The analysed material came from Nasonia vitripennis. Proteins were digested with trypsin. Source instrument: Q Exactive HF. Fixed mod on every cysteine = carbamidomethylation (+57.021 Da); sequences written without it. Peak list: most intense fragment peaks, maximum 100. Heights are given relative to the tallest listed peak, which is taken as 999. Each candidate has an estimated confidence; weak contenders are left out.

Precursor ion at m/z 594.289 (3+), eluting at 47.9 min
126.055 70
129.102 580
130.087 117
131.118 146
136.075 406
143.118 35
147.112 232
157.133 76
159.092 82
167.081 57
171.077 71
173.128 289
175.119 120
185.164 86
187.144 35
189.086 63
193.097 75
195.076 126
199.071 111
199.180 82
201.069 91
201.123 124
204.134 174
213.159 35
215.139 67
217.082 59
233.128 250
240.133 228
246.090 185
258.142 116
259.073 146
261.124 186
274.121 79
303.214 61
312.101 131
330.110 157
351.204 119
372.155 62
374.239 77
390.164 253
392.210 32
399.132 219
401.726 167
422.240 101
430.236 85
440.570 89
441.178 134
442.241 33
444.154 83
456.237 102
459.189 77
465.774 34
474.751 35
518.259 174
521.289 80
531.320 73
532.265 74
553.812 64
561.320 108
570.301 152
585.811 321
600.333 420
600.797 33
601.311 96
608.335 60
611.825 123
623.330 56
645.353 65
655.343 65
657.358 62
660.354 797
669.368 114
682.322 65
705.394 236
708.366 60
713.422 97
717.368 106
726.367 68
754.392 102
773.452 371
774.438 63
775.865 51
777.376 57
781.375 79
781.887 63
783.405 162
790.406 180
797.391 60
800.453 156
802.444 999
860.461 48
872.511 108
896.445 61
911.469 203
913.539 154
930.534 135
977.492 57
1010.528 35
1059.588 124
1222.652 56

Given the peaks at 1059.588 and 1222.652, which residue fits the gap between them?
The two peaks differ by 163.064; this matches tyrosine (Y), residue mass 163.063.

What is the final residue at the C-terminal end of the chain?
Lysine, i.e. K.

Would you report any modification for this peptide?
No.

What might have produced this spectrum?
ESMNPYEKPPSVAFGK 99%

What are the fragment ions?
147.112 y1, 204.134 y2, 351.204 y3, 422.240 y4, 608.335 y6, 705.394 y7, 802.444 y8, 401.726 y8++, 930.534 y9, 465.774 y9++, 1059.588 y10, 1222.652 y11, 611.825 y11++, 660.354 y12++, 717.368 y13++, 217.082 b2, 129.102 y1-H2O, 130.087 y1-NH3, 521.289 y10-H2O++, 708.366 y13-H2O++, 199.071 b2-H2O, 330.110 b3-H2O, 444.154 b4-H2O, 189.086 a2, 240.133 int(SVA-H2O), 258.142 int(SVA), 372.155 int(PYE-H2O), 390.164 int(PYE), 518.259 int(PYEK), 136.075 Imm-Y
Likely co-fragmented peptide: GRIDQVNQVLELDRK, charge 3, m/z 595.00; its peaks: 303.214 y2, 442.241 b4, 570.301 b5, 669.368 b6, 773.452 y6, 783.405 b7, 911.469 b8